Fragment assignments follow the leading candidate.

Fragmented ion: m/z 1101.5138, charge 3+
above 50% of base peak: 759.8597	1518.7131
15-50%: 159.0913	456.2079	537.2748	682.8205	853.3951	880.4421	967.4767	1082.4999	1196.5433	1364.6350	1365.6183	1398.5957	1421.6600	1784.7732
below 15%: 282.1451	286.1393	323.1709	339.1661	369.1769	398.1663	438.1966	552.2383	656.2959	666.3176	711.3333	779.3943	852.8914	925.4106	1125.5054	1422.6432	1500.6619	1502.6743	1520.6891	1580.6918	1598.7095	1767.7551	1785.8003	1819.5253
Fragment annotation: 537.2748 y4, 666.3176 y5 +E, 779.3943 y6 +L, 880.4421 y7 +T, 967.4767 y8 +S, 1082.4999 y9 +D, 1196.5433 y10 +N, 1364.6350 y12 +PA, 682.8205 y12++, 1421.6600 y13 +G, 711.3333 y13++, 1518.7131 y14 +P, 759.8597 y14++, 852.8914 y15++ +W, 286.1393 b3 +SPT, 1398.5957 b13, 1598.7095 b15 +LS, 1500.6619 y27-NH3++, 369.1769 b4-H2O, 456.2079 b5-H2O, 323.1709 internal PGPA, 398.1663 internal PAND, 552.2383 internal PGPAND, 159.0913 immonium W, 853.3951 y15++ iso1
Putative IDs:
#1 SPTTSPIYHNGQDLSWPGPANDSTLEAQYR (probable)
Cleavages seen: 13 of 29
From protein: Docking protein 3 (DOK3, Q7L591)
Residues: 425-454
Taxon: Homo sapiens
Measured neutral mass: 3301.520 Da
Residues the ladder does not order: S1-T3, T4-D13, L14-S15, P19-A20, A27-R30

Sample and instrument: The sample comes from Homo sapiens. Conditions of this sample: clinical group: histologically normal; time: adult; material: B cells; extract: basic reversed-phase peptide fractionation; method: basic reversed-phase fractionation, LTQ Orbitrap Elite; fraction: 11. enzyme=trypsin. Fragmentation: HCD.